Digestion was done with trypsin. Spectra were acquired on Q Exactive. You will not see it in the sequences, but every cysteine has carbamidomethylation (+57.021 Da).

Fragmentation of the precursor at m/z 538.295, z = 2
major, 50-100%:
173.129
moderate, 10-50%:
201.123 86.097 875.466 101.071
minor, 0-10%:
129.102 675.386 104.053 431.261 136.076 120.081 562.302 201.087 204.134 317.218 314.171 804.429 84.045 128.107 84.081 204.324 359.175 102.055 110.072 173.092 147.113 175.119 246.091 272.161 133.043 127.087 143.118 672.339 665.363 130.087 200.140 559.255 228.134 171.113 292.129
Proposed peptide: TVAELMNLGK
Conf.: 99%
Modified residues: none
Molecular formula: C46H82N12O15S
Intensity explained: 85%
Neutral mass: 1074.575 Da
Fragment ions: E-H2O immonium 84.045, K-NH3 immonium 84.081, L/I immonium 86.097, E immonium 102.055, M immonium 104.053, y1-H2O 129.102, y1-NH3 130.087, internal VA-CO 143.118, y1 147.113, internal VA 171.113, internal AE-CO 173.092, a2 173.129, internal NL-CO 200.140, internal AE 201.087, b2 201.123, y2 204.134, internal NL 228.134, internal MN 246.091, b3 272.161, internal AEL 314.171, y3 317.218, internal LMN 359.175, y4 431.261, y5 562.302, y6 675.386, y7 804.429, y8 875.466